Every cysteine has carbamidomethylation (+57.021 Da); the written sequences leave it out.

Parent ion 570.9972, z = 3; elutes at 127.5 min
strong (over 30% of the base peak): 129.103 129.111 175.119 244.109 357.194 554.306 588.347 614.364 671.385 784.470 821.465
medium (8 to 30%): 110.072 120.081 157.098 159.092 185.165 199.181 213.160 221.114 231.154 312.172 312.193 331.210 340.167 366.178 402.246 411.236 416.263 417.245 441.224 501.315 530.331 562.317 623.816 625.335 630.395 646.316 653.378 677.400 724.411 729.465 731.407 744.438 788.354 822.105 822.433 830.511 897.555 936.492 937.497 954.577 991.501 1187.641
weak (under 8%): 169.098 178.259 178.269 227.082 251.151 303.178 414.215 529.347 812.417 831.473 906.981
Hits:
1. VLPLTPTGTSGVSVAGVR 90%
Mods: none
Elemental formula: C75H131N21O24
Theoretical neutral mass: 1709.9676 Da
Explained intensity: 13%
Organism: Rhizobium etli
Ion assignments:
y1	175.119
a2	185.165
b2	213.160
y3	331.210
y4	402.246
y5	501.315
y6	588.347
y8	744.438
y9	831.473
y13	1187.641

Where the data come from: The biological source of the sample is Rhizobium etli CFN 42. Sample details: strain: CFN42; material: free-living cells; setting: free-living culture; time: 6 h growth; medium: minimal medium with ammonium chloride and succinate. Protease used: trypsin. Fragmentation by HCD; spectra measured on LTQ.